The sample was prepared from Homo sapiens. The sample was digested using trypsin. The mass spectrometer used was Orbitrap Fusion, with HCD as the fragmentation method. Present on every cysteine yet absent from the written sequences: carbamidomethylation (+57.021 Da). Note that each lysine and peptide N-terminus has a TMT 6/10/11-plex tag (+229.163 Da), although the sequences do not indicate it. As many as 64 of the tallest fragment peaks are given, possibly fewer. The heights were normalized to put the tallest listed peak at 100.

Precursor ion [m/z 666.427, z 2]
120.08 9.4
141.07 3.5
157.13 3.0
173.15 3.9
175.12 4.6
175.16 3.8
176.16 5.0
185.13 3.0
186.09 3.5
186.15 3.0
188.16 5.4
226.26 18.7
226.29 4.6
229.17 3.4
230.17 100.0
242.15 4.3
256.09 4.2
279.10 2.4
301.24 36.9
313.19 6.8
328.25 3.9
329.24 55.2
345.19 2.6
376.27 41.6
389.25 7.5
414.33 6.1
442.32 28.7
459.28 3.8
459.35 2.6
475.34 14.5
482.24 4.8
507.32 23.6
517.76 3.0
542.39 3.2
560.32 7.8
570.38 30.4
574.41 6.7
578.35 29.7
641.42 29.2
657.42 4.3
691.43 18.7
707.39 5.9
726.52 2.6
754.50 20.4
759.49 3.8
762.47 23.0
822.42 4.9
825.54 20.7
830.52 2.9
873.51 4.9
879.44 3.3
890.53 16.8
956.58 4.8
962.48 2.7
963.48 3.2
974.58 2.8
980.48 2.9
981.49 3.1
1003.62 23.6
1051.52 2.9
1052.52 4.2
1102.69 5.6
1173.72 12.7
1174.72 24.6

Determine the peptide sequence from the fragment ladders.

Precursor (2+) at m/z 666.427: neutral mass 1330.839 Da.

y ions in order from the C-terminus, measured from water plus a proton (19.018):
y1 376.27: +357.25 = K(+229.16)
y2 507.32: +131.05 = M
y3 578.35: +71.03 = A
y4 691.43: +113.08 = L/I
y5 762.47: +71.04 = A
y6 890.53: +128.06 = Q
y7 1003.62: +113.09 = L/I
Remainder from the last y ion to MH+: 328.23 = V with the terminal +229.16

b series (read from the N-terminus; start 1.007, a proton):
b1 329.24: +328.23 = V with the terminal +229.16
b2 442.32: +113.08 = L/I
b3 570.38: +128.06 = Q
b4 641.42: +71.04 = A
b5 754.50: +113.08 = L/I
b6 825.54: +71.04 = A
b7 956.58: +131.04 = M
Mass difference, last b ion to MH+ minus H2O: 357.26 = K(+229.16)

The peptide assignment is VIQALAMK, for which the calculated mass is 1330.841 Da. Telling L from I takes more than these masses.

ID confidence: secure
Fragment assignments: 157.13: int(AL-CO) | 185.13: int(AL) | 230.17: whole tag | 242.15: int(IQ) | 301.24: a1 | 313.19: int(IQA) | 329.24: b1 | 376.27: y1 | 414.33: a2 | 442.32: b2 | 507.32: y2 | 542.39: a3 | 570.38: b3 | 578.35: y3 | 641.42: b4 | 657.42: parent-H2O++ | 691.43: y4 | 754.50: b5 | 762.47: y5 | 825.54: b6 | 873.51: y6-NH3 | 890.53: y6 | 956.58: b7 | 1003.62: y7